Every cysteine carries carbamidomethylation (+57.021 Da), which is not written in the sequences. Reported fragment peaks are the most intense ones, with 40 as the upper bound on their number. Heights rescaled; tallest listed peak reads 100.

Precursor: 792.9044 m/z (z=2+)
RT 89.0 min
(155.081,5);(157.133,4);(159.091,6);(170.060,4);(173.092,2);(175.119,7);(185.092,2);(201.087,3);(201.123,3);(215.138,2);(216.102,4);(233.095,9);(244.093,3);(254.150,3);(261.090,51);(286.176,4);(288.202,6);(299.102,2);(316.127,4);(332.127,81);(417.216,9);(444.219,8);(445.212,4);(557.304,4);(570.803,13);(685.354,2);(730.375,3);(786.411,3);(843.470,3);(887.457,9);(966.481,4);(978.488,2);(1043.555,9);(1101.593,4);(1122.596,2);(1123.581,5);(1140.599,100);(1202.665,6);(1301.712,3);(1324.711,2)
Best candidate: MEAIPGVTTQLGPDR [very high]
PTMs: none
Chemical formula: C67H113N19O23S
Matched intensity: 83%
From protein: Thymidine phosphorylase (deoA, Q5LPB9)
Residues: 123-137
Species: Ruegeria pomeroyi
Observed mass: 1583.794 Da
Order not shown by the fragments: M1-E2, G6-V7, T9-Q10, G12-D14
Fragment ions: 155.08 is internal-PG | 173.09 is internal-EA-CO | 175.12 is y1 | 201.09 is internal-EA | 201.12 is internal-VT | 233.10 is a2 | 254.15 is internal-PGV | 261.09 is b2 | 332.13 is b3 | 417.22 is a4 | 444.22 is y4 | 445.21 is b4 | 557.30 is y5 | 570.80 is y11 2+ | 786.41 is y7 | 887.46 is y8 | 1043.56 is y10 | 1122.60 is y11-H2O | 1123.58 is b11-H2O | 1140.60 is y11 | 1324.71 is y13

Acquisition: Species listed for the study: Alteromonas macleodii and Ruegeria pomeroyi DSS-3. The digestion used trypsin. MS used: Orbitrap Fusion.